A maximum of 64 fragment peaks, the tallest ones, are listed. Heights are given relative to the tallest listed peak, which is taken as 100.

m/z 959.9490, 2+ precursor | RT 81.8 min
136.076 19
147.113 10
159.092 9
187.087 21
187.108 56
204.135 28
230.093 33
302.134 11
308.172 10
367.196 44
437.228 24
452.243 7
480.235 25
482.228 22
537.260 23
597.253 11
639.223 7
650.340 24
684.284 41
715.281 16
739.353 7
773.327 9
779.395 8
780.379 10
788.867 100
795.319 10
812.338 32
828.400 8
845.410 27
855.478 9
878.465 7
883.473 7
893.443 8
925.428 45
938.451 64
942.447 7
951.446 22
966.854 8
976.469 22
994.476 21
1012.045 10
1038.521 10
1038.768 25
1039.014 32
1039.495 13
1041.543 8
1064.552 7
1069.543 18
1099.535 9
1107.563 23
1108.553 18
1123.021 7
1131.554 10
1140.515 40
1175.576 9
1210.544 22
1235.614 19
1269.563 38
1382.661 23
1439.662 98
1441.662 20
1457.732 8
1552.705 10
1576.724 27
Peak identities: y1 at 147.113 | y2 at 204.135 | y3 at 367.196 | y4 at 482.228 | y5 at 597.253 | y6 at 684.284 | y7 at 812.338 | y8 at 925.428 | y10 at 1140.515 | y11 at 1269.563 | y12 at 1382.661 | y13 at 1439.662 | y14 at 1576.724 | y14^2 at 788.867 | y15^2 at 845.410 | b1 at 230.093 | b3 at 480.235 | b4 at 537.260 | b5 at 650.340 | b6 at 779.395 | b8 at 994.476 | b9 at 1107.563 | b10 at 1235.614 | b13 at 1552.705 | y2-17 at 187.108 | y7-17 at 795.319 | b8-18 at 976.469 | a3 at 452.243 | precursor-17^2 at 951.446 | internal LHG at 308.172 | Imm-Y at 136.076 | Imm-W at 159.092
Assignment: [Carbamyl]-WLHGLESQIQSDDYGK (very high)
Mods: carbamylation on the N-terminus | Measured neutral mass: 1917.883 Da | Order not shown by the fragments: S7-Q8

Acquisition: The sample is from Homo sapiens. Sample details: strain: U2OS; treatment: hydroxyurea; time: 24 h; extract: His10-SUMO-2 conjugate purification (denaturing). The sample was digested using trypsin. Tandem mass spectra were obtained by HCD.